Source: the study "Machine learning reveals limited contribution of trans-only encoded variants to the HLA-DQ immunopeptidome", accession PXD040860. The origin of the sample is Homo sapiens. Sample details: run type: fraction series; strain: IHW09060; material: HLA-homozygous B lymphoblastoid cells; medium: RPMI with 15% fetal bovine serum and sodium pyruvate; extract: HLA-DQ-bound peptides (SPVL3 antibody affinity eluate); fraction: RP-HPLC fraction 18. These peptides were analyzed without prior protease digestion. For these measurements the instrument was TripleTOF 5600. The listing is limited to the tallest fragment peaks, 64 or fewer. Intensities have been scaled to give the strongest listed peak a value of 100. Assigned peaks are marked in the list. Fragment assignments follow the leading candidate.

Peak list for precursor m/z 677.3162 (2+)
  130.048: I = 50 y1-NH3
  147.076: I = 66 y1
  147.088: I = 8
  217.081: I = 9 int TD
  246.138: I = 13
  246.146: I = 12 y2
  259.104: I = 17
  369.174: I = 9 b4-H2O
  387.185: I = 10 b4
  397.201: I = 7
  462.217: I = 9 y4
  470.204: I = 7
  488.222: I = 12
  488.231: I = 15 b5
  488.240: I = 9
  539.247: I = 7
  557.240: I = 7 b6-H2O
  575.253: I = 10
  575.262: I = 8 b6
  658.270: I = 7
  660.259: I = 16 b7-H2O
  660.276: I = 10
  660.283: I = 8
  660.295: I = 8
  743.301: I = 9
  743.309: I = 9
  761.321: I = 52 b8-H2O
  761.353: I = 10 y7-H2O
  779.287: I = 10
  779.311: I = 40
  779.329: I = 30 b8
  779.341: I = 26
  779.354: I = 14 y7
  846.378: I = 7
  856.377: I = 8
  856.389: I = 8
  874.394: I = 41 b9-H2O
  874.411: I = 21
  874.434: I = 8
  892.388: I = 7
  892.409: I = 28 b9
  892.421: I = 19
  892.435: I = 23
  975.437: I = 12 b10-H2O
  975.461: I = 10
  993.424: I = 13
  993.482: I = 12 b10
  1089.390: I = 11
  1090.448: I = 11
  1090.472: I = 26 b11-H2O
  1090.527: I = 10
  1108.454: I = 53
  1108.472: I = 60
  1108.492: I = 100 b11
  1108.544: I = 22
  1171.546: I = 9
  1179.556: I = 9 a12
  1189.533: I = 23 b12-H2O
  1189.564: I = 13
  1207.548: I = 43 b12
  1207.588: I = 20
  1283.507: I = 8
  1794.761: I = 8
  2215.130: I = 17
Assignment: TPTSTSCTITDVQ (98%)
Elemental formula: C54H92N14O24S
Precursor mass error: +3.6 ppm
Explained intensity: 51%
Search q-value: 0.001
Species: Homo sapiens
Measured neutral mass: 1352.618 Da